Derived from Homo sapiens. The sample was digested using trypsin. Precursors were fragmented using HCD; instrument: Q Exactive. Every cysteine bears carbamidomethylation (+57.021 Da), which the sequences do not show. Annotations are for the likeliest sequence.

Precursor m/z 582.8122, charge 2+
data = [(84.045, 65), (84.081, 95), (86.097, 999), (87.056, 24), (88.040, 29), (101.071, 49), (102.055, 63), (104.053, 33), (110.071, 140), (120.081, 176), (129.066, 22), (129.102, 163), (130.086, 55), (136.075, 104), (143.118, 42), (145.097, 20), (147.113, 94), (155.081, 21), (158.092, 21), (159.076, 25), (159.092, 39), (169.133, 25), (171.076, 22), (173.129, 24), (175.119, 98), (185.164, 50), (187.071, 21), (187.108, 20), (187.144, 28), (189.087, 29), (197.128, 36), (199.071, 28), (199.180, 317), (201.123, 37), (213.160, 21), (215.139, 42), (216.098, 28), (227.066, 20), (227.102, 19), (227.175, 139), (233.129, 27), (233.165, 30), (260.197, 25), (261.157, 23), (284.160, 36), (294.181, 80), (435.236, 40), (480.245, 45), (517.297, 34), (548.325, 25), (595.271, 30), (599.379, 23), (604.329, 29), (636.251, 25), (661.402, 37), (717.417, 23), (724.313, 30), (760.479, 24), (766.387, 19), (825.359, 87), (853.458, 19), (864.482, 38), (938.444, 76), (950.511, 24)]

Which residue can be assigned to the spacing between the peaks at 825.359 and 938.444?
The spacing comes out at 113.085. That corresponds to leucine or isoleucine (L/I), residue mass 113.084.

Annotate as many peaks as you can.
m/z 84.045: imm. E-H2O
m/z 84.081: imm. K-NH3
m/z 86.097: imm. L/I
m/z 88.040: imm. D
m/z 102.055: imm. E
m/z 120.081: imm. F
m/z 129.102: y1-H2O
m/z 130.086: y1-NH3
m/z 147.113: y1
m/z 159.076: internal-GE-CO
m/z 187.071: internal-GE
m/z 187.144: internal-IT-CO
m/z 197.128: internal-IT-H2O
m/z 199.180: a2
m/z 215.139: internal-IT
m/z 227.175: b2
m/z 294.181: y2
m/z 480.245: y4
m/z 595.271: y5
m/z 724.313: y6
m/z 825.359: y7
m/z 938.444: y8

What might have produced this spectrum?
IIITEDGEFK (prob. 0.99)

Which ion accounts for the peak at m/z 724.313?
m/z 724.313 is due to y6, that is, the last 6 residues (EDGEFK), charge 1+.

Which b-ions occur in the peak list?
b2.

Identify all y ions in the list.
y1, y2, y4, y5, y6, y7 and y8.